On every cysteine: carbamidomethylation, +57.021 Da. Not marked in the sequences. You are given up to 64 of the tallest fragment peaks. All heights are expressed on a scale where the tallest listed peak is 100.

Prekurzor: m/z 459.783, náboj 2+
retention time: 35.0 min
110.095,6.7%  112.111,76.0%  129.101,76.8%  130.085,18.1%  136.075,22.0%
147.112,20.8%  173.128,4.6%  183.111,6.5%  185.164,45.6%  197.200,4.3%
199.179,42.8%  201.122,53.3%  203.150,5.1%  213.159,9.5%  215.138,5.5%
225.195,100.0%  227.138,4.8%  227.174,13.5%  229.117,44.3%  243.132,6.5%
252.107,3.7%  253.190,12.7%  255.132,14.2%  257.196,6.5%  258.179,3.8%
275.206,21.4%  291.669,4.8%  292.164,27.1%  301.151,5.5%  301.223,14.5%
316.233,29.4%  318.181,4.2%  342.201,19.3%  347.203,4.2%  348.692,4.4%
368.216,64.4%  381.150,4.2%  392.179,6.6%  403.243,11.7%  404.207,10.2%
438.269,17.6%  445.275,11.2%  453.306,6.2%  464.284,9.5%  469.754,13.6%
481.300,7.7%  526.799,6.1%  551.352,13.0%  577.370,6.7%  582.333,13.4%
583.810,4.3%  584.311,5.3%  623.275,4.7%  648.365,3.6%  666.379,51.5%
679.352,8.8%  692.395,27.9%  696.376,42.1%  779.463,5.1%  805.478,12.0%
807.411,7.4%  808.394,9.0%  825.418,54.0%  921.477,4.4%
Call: (+26)-LLDLYKK [65%]; or other [35%]
Precursor neutral mass: 917.551 Da
Peak identities:
110.095,6.7%[?]  112.111,76.0%[a1]  129.101,76.8%[y1-H2O]  130.085,18.1%[y1-NH3]  136.075,22.0%[imm Y]
147.112,20.8%[y1]  173.128,4.6%[?]  183.111,6.5%[?]  185.164,45.6%[?]  197.200,4.3%[?]
199.179,42.8%[?]  201.122,53.3%[?]  203.150,5.1%[?]  213.159,9.5%[?]  215.138,5.5%[?]
225.195,100.0%[a2]  227.138,4.8%[?]  227.174,13.5%[?]  229.117,44.3%[?]  243.132,6.5%[?]
252.107,3.7%[?]  253.190,12.7%[b2]  255.132,14.2%[?]  257.196,6.5%[y2-H2O]  258.179,3.8%[y2-NH3]
275.206,21.4%[y2]  291.669,4.8%[?]  292.164,27.1%[?]  301.151,5.5%[?]  301.223,14.5%[?]
316.233,29.4%[?]  318.181,4.2%[?]  342.201,19.3%[int(LDL)]  347.203,4.2%[?]  348.692,4.4%[?]
368.216,64.4%[b3]  381.150,4.2%[?]  392.179,6.6%[int(DLY)]  403.243,11.7%[?]  404.207,10.2%[?]
438.269,17.6%[y3]  445.275,11.2%[?]  453.306,6.2%[a4]  464.284,9.5%[?]  469.754,13.6%[?]
481.300,7.7%[b4]  526.799,6.1%[?]  551.352,13.0%[y4]  577.370,6.7%[?]  582.333,13.4%[?]
583.810,4.3%[?]  584.311,5.3%[?]  623.275,4.7%[?]  648.365,3.6%[y5-H2O]  666.379,51.5%[y5]
679.352,8.8%[?]  692.395,27.9%[?]  696.376,42.1%[?]  779.463,5.1%[y6]  805.478,12.0%[?]
807.411,7.4%[?]  808.394,9.0%[?]  825.418,54.0%[?]  921.477,4.4%[?]

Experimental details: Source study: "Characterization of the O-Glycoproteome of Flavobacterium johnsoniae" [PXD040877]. Biological source: Flavobacterium johnsoniae UW101. Conditions of this sample: strain: UW101; material: soluble fraction; extract: SDS-PAGE gel bands, trypsin digest. The peptides come from proteins digested with trypsin. The instrument was Orbitrap Fusion Lumos.